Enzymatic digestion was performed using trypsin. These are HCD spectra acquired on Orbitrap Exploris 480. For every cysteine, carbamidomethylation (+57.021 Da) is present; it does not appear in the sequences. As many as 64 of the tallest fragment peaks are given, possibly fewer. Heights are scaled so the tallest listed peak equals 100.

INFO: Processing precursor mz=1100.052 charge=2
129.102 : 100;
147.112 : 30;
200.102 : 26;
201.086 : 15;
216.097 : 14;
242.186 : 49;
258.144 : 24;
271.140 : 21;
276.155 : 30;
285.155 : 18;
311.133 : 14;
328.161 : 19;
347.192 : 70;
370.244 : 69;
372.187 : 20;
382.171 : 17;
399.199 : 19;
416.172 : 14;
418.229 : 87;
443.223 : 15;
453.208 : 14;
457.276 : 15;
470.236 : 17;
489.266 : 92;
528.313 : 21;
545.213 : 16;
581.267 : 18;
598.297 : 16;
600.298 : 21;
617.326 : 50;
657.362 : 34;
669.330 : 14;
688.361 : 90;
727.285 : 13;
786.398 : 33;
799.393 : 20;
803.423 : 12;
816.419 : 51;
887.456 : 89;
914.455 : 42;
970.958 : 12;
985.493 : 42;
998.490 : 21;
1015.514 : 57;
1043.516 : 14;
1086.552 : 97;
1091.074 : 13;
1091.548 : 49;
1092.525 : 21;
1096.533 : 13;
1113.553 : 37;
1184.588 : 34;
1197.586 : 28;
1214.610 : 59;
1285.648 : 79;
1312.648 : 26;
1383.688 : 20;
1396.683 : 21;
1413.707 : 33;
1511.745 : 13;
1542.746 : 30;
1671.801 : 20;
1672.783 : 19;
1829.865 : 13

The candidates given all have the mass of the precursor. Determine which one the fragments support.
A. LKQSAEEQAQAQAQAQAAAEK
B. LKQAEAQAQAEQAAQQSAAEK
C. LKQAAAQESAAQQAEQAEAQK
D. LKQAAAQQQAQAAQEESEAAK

Selected: A, LKQSAEEQAQAQAQAQAAAEK.

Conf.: 0.99
Peaks accounted for:
y1: 147.112
y2: 276.155
y3: 347.192
y4: 418.229
y5: 489.266
y6: 617.326
y7: 688.361
y8: 816.419
y9: 887.456
y10: 1015.514
y11: 1086.552
y12: 1214.610
y13: 1285.648
y14: 1413.707
y15: 1542.746
y16: 1671.801
y18: 1829.865
y20(2+): 1043.516
b2: 242.186
b3: 370.244
b4: 457.276
b5: 528.313
b6: 657.362
b7: 786.398
b8: 914.455
b9: 985.493
b10: 1113.553
b11: 1184.588
b12: 1312.648
b13: 1383.688
b14: 1511.745
y1-18: 129.102
y2-18: 258.144
y6-17: 600.298
y8-17: 799.393
y10-17: 998.490
y12-17: 1197.586
y14-17: 1396.683
y19-17(2+): 970.958
b10-17: 1096.533
p-17(2+): 1091.548
internal QA: 200.102
internal AE: 201.086
internal QS: 216.097
internal AQA: 271.140
internal QAQ: 328.161
internal QAQA: 399.199